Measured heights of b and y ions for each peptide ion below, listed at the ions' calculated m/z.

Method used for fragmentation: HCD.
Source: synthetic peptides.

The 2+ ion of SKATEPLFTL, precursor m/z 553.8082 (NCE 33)
132.1019 360 y1
216.1343 186 b2
233.1496 999 y2
259.1345 5 b5^2
287.1714 57 b3
307.6609 129 b6^2
364.2029 28 b7^2
380.2180 69 y3
388.2191 66 b4
437.7371 19 b8^2
488.2609 40 b9^2
517.2617 349 b5
590.3548 138 y5
614.3144 122 b6
719.3974 7 y6
727.3985 636 b7
874.4669 407 b8
975.5146 81 b9

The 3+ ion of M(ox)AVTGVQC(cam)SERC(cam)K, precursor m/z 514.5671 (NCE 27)
147.1128 29 y1
219.0798 167 b2
232.1259 14 y3^2
307.1435 6 y2
318.1482 180 b3
340.1632 5 y5^2
419.1959 32 b4
420.1786 21 y6^2
463.2446 31 y3
484.2079 77 y7^2
533.7421 66 y8^2
562.2528 327 y9^2
575.2858 16 b6
592.2872 17 y4
612.7766 999 y10^2
662.3109 685 y11^2
679.3192 36 y5
697.8294 258 y12^2
839.3499 65 y6
967.4084 29 y7
1123.4983 8 y9

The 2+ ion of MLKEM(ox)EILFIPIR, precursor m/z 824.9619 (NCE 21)
175.1190 97 y1
373.2268 113 b3
385.2558 999 y3
498.3398 266 y4
502.2694 123 b4
645.4083 212 y5
702.8996 683 y11^2
758.4923 227 y6
778.3474 107 b6
871.5764 96 y7
891.4315 141 b7
1000.6190 110 y8
1004.5155 161 b8
1151.5839 146 b9
1264.6680 467 b10
1276.6970 352 y10